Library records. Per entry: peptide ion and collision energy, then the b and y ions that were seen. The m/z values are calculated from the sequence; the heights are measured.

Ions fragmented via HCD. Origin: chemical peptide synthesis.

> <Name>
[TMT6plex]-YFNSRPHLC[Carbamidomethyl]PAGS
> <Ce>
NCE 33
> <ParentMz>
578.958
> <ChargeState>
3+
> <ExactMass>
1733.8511
mass/charge, Intensity, assignment
106.050, 8, y1
163.071, 8, y2
234.108, 2, y3
331.161, 23, y4
393.234, 2, b1
449.243, 6, b5 2+
491.192, 4, y5
497.769, 1, b6 2+
540.302, 2, b2
566.298, 57, b7 2+
622.841, 53, b8 2+
702.856, 100, b9 2+
751.382, 6, b10 2+
786.901, 17, b11 2+
815.411, 12, b12 2+
897.478, 2, b5

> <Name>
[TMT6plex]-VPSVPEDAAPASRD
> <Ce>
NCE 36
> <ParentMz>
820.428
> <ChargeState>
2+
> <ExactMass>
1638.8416
mass/charge, Intensity, assignment
329.239, 100, b1
377.178, 2, y3
426.291, 2, b2
513.323, 9, b3
514.736, 3, y10 2+
545.268, 9, y5
612.392, 17, b4
616.305, 4, y6
656.312, 1, y13 2+
687.342, 52, y7
753.909, 3, b13 2+
802.369, 9, y8
838.487, 2, b6
931.412, 2, y9
953.514, 9, b7
1024.551, 2, b8
1028.464, 28, y10
1095.588, 5, b9
1127.533, 2, y11
1214.565, 3, y12
1311.618, 63, y13

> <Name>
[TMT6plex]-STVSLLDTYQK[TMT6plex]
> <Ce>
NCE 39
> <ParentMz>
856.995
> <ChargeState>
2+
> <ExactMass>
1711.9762
mass/charge, Intensity, assignment
317.202, 60, b1
376.276, 84, y1
418.250, 88, b2
504.334, 52, y2
517.318, 76, b3
604.350, 100, b4
667.398, 40, y3
717.434, 75, b5
768.445, 99, y4
830.518, 44, b6
883.472, 49, y5
945.545, 98, b7
996.556, 35, y6
1046.593, 24, b8
1109.640, 12, y7
1196.672, 39, y8
1209.656, 9, b9
1295.741, 13, y9
1337.715, 16, b10
1396.788, 13, y10

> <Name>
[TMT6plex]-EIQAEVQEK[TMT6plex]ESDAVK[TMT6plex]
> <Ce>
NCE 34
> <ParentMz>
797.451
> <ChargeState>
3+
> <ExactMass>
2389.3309
mass/charge, Intensity, assignment
359.213, 100, b1
376.276, 87, y1
472.297, 30, b2
475.344, 15, y2
546.381, 86, y3
600.355, 34, b3
617.874, 25, y7 2+
661.408, 14, y4
671.393, 26, b4
682.395, 13, y8 2+
746.425, 20, y9 2+
748.440, 33, y5
757.435, 25, b9 2+
795.959, 26, y10 2+
800.435, 48, b5
821.956, 20, b10 2+
860.480, 10, y11 2+
877.483, 19, y6
895.999, 21, y12 2+
899.504, 17, b6
922.986, 60, b12 2+
958.504, 16, b13 2+
960.028, 21, y13 2+
1008.039, 13, b14 2+
1016.570, 30, y14 2+
1027.562, 11, b7
1156.605, 8, b8
1234.741, 4, y7

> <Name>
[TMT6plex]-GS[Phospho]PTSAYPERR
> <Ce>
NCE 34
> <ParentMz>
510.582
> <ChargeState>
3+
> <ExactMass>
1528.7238
mass/charge, Intensity, assignment
166.114, 64, y2 2+
175.119, 32, y1
279.161, 24, y4 2+
287.192, 5, b1
331.220, 10, y2
360.693, 11, y5 2+
396.212, 11, y6 2+
439.728, 17, y7 2+
454.190, 22, b2
460.263, 2, y3
490.251, 5, y8 2+
538.778, 100, y9 2+
557.315, 35, y4
678.313, 6, b10 2+
720.379, 4, y5
791.416, 2, y6
810.360, 3, b6
878.448, 3, y7
973.423, 4, b7
979.496, 1, y8
1199.518, 2, b9

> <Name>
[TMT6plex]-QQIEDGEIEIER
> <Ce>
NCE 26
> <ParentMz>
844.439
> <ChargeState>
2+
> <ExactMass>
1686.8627
mass/charge, Intensity, assignment
175.119, 3, y1
358.229, 3, b1
417.246, 2, y3
486.287, 2, b2
599.371, 1, b3
659.372, 2, y5
728.414, 1, b4
843.441, 7, b5
845.436, 100, y7
960.463, 1, y8
1029.505, 3, b7
1089.506, 1, y9
1142.589, 1, b8
1202.590, 1, y10
1271.632, 2, b9
1330.649, 2, y11
1513.758, 2, b11

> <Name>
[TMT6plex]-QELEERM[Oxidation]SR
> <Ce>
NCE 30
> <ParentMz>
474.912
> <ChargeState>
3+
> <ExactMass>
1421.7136
mass/charge, Intensity, assignment
175.119, 16, y1
262.151, 9, y2
283.147, 14, y4 2+
347.669, 100, y5 2+
358.229, 16, b1
409.186, 4, y3
468.732, 29, y7 2+
487.271, 81, b2
507.775, 11, b6 2+
533.253, 3, y8 2+
565.287, 6, y4
581.292, 3, b7 2+
600.355, 30, b3
624.808, 10, b8 2+
729.398, 100, b4
858.441, 12, b5

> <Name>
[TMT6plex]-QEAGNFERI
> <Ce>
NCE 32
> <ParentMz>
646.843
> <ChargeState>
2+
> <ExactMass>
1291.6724
mass/charge, Intensity, assignment
288.203, 62, y2
358.229, 62, b1
487.271, 62, b2
558.308, 38, b3
581.296, 100, b8 2+
615.330, 25, b4
729.373, 75, b5
735.378, 12, y6
806.416, 50, y7
876.441, 38, b6
935.458, 38, y8
1005.484, 62, b7

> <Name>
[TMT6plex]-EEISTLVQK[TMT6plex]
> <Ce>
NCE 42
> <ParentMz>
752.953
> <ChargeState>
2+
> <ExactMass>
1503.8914
mass/charge, Intensity, assignment
359.213, 57, b1
376.276, 54, y1
488.255, 100, b2
504.334, 51, y2
601.339, 44, b3
603.403, 29, y3
688.371, 40, b4
716.487, 16, y4
789.419, 52, b5
817.534, 10, y5
902.503, 32, b6
904.567, 22, y6
1001.572, 17, b7
1017.651, 7, y7
1129.630, 6, b8
1146.693, 5, y8